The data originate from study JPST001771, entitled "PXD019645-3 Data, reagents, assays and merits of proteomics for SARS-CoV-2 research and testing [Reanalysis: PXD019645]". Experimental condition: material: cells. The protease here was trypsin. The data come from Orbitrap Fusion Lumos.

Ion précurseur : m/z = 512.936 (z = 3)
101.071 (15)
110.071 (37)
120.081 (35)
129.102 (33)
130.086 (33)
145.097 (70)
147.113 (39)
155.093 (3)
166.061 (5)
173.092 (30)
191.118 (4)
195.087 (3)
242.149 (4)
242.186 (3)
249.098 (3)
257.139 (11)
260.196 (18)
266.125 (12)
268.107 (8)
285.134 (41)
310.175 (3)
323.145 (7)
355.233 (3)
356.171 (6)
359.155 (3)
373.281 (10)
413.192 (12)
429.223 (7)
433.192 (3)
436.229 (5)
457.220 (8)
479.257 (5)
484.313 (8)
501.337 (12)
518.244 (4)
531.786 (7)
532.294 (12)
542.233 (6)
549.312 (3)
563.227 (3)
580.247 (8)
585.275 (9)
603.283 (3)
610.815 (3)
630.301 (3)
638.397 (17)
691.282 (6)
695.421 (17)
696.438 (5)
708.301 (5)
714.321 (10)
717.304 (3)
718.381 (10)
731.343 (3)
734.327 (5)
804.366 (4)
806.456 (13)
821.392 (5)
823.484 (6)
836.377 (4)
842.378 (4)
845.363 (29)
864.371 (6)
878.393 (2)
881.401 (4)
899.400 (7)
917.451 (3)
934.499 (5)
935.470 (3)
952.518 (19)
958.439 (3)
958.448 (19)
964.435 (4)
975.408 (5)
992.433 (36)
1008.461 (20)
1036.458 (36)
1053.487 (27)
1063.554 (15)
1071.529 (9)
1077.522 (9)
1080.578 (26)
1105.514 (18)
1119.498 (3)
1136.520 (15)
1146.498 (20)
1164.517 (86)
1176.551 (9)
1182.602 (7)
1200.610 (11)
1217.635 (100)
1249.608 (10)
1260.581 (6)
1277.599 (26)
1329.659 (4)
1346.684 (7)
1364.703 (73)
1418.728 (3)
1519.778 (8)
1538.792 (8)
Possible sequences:
1. TAFHQEQGHQLLK - 99%
Modifications: none
Calculated mass: 1535.7845 Da
Matched intensity: 76%
Stretches of unproven order: none
Peak assignments:
101.071 → Q immonium
110.071 → H immonium
120.081 → F immonium
129.102 → y1-H2O
130.086 → y1-NH3
145.097 → a2
147.113 → y1
173.092 → b2
195.087 → int GH
242.149 → int QL
242.186 → y2-H2O
257.139 → int FH-CO
260.196 → y2
266.125 → int HQ
285.134 → int FH
323.145 → int QGH
355.233 → int QLL
356.171 → int AFH
373.281 → y3
413.192 → int FHQ
429.223 → a4
436.229 → int GHQL
457.220 → b4
484.313 → y4-NH3
501.337 → y4
531.786 → y9-H2O^2
542.233 → int FHQE
585.275 → b5
630.301 → b11-H2O^2
638.397 → y5
695.421 → y6
714.321 → b6
718.381 → y12^2
806.456 → y7-NH3
823.484 → y7
842.378 → b7
899.400 → b8
952.518 → y8
1008.461 → a9
1036.458 → b9
1063.554 → y9-NH3
1080.578 → y9
1136.520 → a10
1146.498 → b10-H2O
1164.517 → b10
1200.610 → y10-NH3
1217.635 → y10
1249.608 → a11
1260.581 → b11-NH3
1277.599 → b11
1346.684 → y11-H2O
1364.703 → y11
1418.728 → y12-NH3